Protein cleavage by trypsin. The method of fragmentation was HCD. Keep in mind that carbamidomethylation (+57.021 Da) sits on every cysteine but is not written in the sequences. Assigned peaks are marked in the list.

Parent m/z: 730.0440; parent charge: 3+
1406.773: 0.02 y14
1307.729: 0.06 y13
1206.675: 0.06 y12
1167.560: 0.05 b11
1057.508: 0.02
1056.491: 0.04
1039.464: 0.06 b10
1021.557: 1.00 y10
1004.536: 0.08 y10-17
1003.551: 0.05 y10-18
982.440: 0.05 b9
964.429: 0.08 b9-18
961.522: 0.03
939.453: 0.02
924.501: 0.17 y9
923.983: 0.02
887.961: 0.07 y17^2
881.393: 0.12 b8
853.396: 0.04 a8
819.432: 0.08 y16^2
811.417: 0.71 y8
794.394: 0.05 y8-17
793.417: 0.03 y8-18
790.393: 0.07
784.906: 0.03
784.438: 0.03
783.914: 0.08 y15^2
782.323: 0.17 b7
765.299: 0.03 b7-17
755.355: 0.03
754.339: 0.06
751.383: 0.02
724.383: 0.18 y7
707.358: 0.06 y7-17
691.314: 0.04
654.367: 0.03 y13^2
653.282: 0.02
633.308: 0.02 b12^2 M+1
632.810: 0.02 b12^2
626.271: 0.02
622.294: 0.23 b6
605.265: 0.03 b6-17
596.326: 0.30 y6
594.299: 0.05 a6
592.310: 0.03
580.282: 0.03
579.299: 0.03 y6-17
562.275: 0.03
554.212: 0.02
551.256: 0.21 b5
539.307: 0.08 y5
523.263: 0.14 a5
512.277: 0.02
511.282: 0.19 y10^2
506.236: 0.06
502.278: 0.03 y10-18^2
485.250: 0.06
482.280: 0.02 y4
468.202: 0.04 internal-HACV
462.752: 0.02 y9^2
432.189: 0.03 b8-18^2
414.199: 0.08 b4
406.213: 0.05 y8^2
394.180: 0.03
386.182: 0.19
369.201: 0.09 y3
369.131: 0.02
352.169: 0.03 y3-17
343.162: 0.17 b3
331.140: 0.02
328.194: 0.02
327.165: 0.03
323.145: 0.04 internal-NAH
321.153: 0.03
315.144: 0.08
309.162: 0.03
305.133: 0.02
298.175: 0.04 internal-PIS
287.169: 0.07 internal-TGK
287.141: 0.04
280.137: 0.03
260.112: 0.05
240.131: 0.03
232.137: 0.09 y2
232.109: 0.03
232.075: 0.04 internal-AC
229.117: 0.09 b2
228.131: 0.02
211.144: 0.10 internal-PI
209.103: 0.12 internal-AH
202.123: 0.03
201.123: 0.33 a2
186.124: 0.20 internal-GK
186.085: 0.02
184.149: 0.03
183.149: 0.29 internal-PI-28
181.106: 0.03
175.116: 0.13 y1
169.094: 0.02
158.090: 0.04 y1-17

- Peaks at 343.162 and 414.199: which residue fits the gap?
  Measured gap 71.037 versus residue mass 71.037: a match to alanine (A).

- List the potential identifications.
  DINAHACVTGKPISQGGIHGR
Reliability: fairly confident

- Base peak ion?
  Peak m/z 1021.557 -> y10: the last 10 residues (PISQGGIHGR), charge 1+.

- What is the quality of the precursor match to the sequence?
  Against the calculated m/z of 730.0395, the error is +6.1 ppm.

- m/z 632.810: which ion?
  The signal at m/z 632.810 corresponds to b12^2, namely the first 12 residues (DINAHACVTGKP), charge 2+.